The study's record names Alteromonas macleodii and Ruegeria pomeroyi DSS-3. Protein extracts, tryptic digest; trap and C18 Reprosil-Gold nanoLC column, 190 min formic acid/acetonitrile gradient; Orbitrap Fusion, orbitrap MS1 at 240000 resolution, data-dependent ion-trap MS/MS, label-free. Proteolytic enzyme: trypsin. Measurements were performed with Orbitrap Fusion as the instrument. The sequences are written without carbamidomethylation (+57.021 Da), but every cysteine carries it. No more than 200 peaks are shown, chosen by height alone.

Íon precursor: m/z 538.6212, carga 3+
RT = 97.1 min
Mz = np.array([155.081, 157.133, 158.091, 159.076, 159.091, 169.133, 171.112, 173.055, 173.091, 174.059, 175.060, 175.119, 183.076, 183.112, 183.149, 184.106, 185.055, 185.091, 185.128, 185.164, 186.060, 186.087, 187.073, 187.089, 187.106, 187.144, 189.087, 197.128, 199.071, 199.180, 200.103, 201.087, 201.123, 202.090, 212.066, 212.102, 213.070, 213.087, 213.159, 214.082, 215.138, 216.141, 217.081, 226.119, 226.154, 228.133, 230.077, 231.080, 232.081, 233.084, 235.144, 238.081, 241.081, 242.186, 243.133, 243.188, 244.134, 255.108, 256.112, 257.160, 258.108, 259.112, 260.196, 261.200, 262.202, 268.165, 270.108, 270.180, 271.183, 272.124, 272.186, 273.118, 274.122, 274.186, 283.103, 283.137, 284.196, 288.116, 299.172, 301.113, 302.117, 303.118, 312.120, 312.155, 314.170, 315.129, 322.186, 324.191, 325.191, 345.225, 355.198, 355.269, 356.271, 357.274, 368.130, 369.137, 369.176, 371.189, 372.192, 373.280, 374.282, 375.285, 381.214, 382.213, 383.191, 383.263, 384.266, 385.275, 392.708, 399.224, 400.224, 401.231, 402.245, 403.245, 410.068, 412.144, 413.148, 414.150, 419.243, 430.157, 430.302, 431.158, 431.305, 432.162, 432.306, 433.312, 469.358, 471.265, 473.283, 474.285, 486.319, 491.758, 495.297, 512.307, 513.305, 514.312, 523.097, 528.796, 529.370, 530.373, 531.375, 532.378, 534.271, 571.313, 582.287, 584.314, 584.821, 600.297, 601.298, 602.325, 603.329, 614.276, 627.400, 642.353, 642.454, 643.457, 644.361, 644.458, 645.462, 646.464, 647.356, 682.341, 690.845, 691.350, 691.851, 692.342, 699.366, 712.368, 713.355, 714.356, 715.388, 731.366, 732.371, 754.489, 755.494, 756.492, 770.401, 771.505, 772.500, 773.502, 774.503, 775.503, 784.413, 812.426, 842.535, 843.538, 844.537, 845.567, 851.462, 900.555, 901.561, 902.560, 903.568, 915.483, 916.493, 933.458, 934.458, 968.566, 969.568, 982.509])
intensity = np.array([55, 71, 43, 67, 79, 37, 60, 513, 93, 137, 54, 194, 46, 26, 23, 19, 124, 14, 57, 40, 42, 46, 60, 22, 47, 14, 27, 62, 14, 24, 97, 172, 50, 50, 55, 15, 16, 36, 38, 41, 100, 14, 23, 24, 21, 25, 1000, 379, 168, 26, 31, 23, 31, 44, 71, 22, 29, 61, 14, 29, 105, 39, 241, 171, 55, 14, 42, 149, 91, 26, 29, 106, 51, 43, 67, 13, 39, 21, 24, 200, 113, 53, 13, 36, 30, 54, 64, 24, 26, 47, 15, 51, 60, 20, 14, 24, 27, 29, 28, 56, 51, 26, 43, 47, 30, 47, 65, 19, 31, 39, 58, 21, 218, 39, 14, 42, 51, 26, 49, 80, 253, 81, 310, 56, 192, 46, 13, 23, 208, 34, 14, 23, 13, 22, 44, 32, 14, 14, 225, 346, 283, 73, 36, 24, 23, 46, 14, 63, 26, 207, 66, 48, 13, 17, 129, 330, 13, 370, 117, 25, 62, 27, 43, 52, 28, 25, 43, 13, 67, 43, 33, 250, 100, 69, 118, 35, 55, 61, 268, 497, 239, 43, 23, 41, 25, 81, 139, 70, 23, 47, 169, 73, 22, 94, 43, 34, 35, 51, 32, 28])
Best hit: AQADTLVALEEAGAVR (confidence 0.99)
Mods: none | Chemical formula: C68H116N20O25 | Monoisotopic mass: 1612.8420 Da | Share of listed intensity explained: 14% | Backbone bonds with an ion: 11 of 15
Assigned peaks: 158.091 y1-NH3, 175.119 y1, 183.076 b2-NH3, 200.103 b2, 257.160 y2-NH3, 274.186 y2, 345.225 y3, 369.137 b4-NH3, 402.245 y4, 403.245 y4 M+1, 473.283 y5, 474.285 y5 M+1, 582.287 b6-H2O, 584.314 y6-H2O, 600.297 b6, 601.298 b6 M+1, 602.325 y6, 603.329 y6 M+1, 682.341 b7-NH3, 699.366 b7, 713.355 y7-H2O, 714.356 y7-H2O M+1, 731.366 y7, 732.371 y7 M+1, 770.401 b8, 915.483 y9, 916.493 y9 M+1